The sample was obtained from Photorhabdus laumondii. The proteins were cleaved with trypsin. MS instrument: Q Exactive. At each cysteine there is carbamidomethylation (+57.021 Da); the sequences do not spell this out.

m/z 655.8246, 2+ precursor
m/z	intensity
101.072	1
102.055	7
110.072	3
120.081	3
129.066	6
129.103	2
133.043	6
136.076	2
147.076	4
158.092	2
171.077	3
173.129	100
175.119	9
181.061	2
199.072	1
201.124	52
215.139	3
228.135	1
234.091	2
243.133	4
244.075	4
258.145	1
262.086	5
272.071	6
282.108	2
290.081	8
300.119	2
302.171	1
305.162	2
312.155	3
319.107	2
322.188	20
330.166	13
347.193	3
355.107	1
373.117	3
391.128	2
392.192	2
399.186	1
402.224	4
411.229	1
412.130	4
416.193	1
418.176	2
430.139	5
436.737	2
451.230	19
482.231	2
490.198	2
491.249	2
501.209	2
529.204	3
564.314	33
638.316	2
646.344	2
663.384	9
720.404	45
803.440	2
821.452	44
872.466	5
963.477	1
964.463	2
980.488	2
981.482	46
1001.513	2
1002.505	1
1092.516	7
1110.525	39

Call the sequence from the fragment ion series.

Precursor record: m/z 655.8246 | charge 2+ | neutral mass 1309.635 Da.

Reading the y ions from the C-terminus, with water plus a proton (19.018) as the start:
y1 175.119: +156.101 = R
y2 322.188: +147.069 = F
y3 451.230: +129.042 = E
y4 564.314: +113.084 = L/I
y5 663.384: +99.070 = V
y6 720.404: +57.020 = G
y7 821.452: +101.048 = T
y8 981.482: +160.030 = C(+57.02)
y9 1110.525: +129.043 = E
How far from the last y ion to MH+? 200.12 = possibly L/I + S, or T + V

b ions read from the N-terminal end; the starting point is a proton (1.007):
b2 201.124: +200.117 = possibly L/I + S, or T + V
b3 330.166: +129.042 = E
b4 490.198: +160.032 = C(+57.02)

These steps get as far as <200.117>ECTGVLEFR, leaving the gaps open. Each L may be isoleucine.

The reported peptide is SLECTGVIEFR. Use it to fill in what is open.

200.117 Da is SL, whose residues add up to 200.116.
Calculated mass 1309.634 Da; observed 1309.635 Da.

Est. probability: 0.99
Matched peaks: 102.06 -> imm. E | 120.08 -> imm. F | 133.04 -> imm. C(cam) | 158.09 -> y1-NH3 | 173.13 -> a2 | 175.12 -> y1 | 201.12 -> b2 | 215.14 -> LE-CO internal | 234.09 -> CT-CO internal | 243.13 -> LE internal | 244.08 -> CT-H2O internal | 258.15 -> TGV internal | 262.09 -> CT internal | 272.07 -> EC-H2O internal | 290.08 -> EC internal | 302.17 -> a3 | 305.16 -> y2-NH3 | 312.16 -> b3-H2O | 319.11 -> CTG internal | 322.19 -> y2 | 330.17 -> b3 | 373.12 -> ECT-H2O internal | 391.13 -> ECT internal | 402.22 -> y7-H2O^2 | 411.23 -> y7^2 | 418.18 -> CTGV internal | 451.23 -> y3 | 490.20 -> b4 | 491.25 -> y8^2 | 564.31 -> y4 | 663.38 -> y5 | 720.40 -> y6 | 803.44 -> y7-H2O | 821.45 -> y7 | 963.48 -> y8-H2O | 964.46 -> y8-NH3 | 981.48 -> y8 | 1092.52 -> y9-H2O | 1110.53 -> y9